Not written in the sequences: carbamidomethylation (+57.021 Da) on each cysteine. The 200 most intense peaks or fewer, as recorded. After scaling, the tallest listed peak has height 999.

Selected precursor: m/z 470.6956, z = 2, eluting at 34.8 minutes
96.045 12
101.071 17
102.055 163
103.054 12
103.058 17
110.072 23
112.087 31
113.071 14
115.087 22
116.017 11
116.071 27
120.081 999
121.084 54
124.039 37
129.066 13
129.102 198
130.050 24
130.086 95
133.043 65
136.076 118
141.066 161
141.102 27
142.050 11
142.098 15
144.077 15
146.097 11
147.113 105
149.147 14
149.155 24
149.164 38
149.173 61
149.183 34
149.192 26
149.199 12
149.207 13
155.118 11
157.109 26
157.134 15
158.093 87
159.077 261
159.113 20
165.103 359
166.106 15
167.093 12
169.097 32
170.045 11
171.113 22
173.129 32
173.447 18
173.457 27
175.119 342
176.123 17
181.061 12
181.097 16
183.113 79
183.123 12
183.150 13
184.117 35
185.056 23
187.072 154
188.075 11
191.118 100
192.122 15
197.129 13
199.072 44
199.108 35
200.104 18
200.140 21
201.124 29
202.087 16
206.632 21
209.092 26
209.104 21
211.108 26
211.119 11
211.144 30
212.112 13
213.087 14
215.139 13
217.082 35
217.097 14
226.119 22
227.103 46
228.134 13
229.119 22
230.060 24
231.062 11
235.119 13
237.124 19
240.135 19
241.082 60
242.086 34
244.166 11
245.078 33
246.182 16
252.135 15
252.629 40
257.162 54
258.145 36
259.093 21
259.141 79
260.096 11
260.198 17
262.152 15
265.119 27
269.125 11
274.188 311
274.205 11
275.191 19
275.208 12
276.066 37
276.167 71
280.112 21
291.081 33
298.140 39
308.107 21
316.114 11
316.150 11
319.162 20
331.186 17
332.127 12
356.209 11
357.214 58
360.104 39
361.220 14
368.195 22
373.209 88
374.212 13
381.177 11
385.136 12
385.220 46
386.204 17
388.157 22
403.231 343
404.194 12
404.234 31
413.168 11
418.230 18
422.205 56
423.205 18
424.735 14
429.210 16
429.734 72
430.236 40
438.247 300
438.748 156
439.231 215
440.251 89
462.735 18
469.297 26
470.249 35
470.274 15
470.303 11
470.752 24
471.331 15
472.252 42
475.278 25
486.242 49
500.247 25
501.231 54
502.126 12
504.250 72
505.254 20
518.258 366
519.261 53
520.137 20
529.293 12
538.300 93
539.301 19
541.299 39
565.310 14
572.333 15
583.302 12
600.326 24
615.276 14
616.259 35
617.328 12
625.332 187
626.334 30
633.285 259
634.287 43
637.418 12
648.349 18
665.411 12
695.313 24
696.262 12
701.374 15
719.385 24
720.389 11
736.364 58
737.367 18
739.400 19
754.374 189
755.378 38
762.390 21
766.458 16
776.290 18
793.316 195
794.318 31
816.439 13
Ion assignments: 175.119 y1 +R, 274.188 y2 +V, 403.231 y3 +E, 518.258 y4 +N(+0.98), 633.285 y5 +D, 793.316 y6 +C, 308.107 b2 +FC, 157.109 y1-H2O, 158.093 y1-NH3, 257.162 y2-NH3, 385.220 y3-H2O, 386.204 y3-NH3, 500.247 y4-H2O, 501.231 y4-NH3, 615.276 y5-H2O, 616.259 y5-NH3, 776.290 y6-NH3, 388.157 y6-H2O(2+), 280.112 a2, 360.104 internal DN(+0.98)E, 520.137 internal CDN(+0.98)E, 102.055 immonium E, 112.087 immonium R-NH3, 120.081 immonium F, 133.043 immonium C(cam), 103.058 immonium E iso1, 121.084 immonium F iso1, 176.123 y1 iso1, 275.191 y2 iso1, 404.234 y3 iso1, 519.261 y4 iso1, 634.287 y5 iso1, 794.318 y6 iso1
Top hit: FCDN(+0.98)EVR (0.99)
Mass error: +1.1 ppm
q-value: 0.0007
Protein match: Acyl-CoA dehydrogenase, C-terminal domain protein (acdA, D5REL3)
Position in protein: 19-25
Neutral mass: 939.377 Da
Residues whose order the peaks leave open: none

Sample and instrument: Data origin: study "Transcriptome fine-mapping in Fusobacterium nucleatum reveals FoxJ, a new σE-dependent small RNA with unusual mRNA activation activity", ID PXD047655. The specimen is from Fusobacterium nucleatum subsp. nucleatum ATCC 23726. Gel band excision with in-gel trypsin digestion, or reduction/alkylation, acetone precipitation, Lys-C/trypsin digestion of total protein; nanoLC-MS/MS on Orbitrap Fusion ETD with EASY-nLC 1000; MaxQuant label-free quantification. Conditions of this sample: strain: ATCC 23726; material: cells; genome: NZ_CP028109.1. The proteins had been digested by trypsin. Instrument: Orbitrap Fusion; fragmentation: HCD.